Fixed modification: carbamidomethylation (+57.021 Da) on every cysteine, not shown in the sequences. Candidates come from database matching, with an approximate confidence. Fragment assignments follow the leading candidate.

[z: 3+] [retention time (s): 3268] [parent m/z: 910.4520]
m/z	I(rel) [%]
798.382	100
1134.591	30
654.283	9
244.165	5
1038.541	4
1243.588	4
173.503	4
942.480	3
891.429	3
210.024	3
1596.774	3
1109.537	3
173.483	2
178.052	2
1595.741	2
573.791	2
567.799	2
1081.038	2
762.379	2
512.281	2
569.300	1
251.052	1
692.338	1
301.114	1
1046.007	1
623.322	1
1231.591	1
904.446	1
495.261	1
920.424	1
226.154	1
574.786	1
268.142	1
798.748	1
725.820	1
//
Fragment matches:
* 244.165 = y2+ +PK
* 512.281 = y5+ +PGN
* 569.300 = y6+ +G
* 1134.591 = y13+
* 567.799 = y13++
* 1038.541 = y22++
* 1231.591 = y25++ +QEE
* 268.142 = b2+ +(pyro)-QR
* 654.283 = b5+ +QEE
* 692.338 = b12++
* 1595.741 = b14+ +PD
* 798.382 = b14++
* 1081.038 = b21++
* 1109.537 = b22++ +G
* 1243.588 = b25++ +PGN
* 226.154 = y2-H2O+
* 495.261 = y5-NH3+
* 623.322 = y7-NH3+
* 904.446 = precursor-H2O+++
Sequence: (pyro)-QRQEEPPPGPQRPDPPASAAAGPGNPK
Estimated confidence: 90%
Alternative assignments: nothing close
Mass error: +0.9 ppm; Intensity explained: 84%; Bonds covered: 7 of 26; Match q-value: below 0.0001; Protein: Telomerase RNA component interacting RNase (Trir, Q9D735); Protein positions: 75-101

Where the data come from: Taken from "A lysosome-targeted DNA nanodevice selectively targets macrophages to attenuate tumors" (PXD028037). The sample was prepared from Mus musculus. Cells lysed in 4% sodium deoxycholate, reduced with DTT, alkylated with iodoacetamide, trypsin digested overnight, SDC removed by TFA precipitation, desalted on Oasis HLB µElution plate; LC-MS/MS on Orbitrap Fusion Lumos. Digestion: trypsin. MS instrument: Orbitrap Fusion Lumos | fragmentation: HCD.